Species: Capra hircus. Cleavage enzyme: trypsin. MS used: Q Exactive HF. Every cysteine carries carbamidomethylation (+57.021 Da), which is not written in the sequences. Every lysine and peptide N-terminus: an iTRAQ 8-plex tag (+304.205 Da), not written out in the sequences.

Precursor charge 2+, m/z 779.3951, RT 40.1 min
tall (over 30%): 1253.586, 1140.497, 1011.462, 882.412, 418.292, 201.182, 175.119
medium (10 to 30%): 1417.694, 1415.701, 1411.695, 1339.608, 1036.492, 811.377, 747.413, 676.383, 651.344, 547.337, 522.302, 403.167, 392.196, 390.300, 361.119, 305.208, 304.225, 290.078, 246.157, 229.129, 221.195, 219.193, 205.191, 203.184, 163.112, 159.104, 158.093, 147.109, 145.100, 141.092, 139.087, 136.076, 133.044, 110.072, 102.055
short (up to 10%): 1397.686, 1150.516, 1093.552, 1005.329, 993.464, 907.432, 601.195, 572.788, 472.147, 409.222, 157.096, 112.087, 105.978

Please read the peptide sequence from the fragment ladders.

The precursor ion at m/z 779.3951 carries charge 2+, so its neutral mass is 1556.776 Da.

y ions in order from the C-terminus, measured from water plus a proton (19.018):
y1 175.119: +156.101 = R
y2 246.157: +71.038 = A
y3 409.222: +163.065 = Y
y4 522.302: +113.080 = L/I
y5 651.344: +129.042 = E
y6 811.377: +160.033 = C(+57.02)
y7 882.412: +71.035 = A
y8 1011.462: +129.050 = E
y9 1140.497: +129.035 = E
Gap between the last y ion and the whole peptide (MH+): 417.29 = L/I with the terminal +304.21

b ions read from the N-terminal end; the starting point is a proton (1.007):
b1 418.292: +417.285 = L/I with the terminal +304.21
b2 547.337: +129.045 = E
b3 676.383: +129.046 = E
b4 747.413: +71.030 = A
b6 1036.492: +289.079 = possibly C(+57.02) + E (order not shown)

Answer: the peptide is IEEACEIYAR, with calculated mass 1556.781 Da. The masses do not tell L from I, so that choice is not read from the ladders.

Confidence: firm, 99%
Annotation:
175.119 y1
246.157 y2
409.222 y3
522.302 y4
651.344 y5
811.377 y6
882.412 y7
1011.462 y8
1140.497 y9
418.292 b1
547.337 b2
676.383 b3
747.413 b4
1036.492 b6
158.093 y1-NH3
229.129 y2-NH3
392.196 y3-NH3
390.300 a1
290.078 CE internal
361.119 EAC internal
403.167 CEI internal
102.055 Imm-E
112.087 Imm-R-NH3
133.044 Imm-C(cam)
136.076 Imm-Y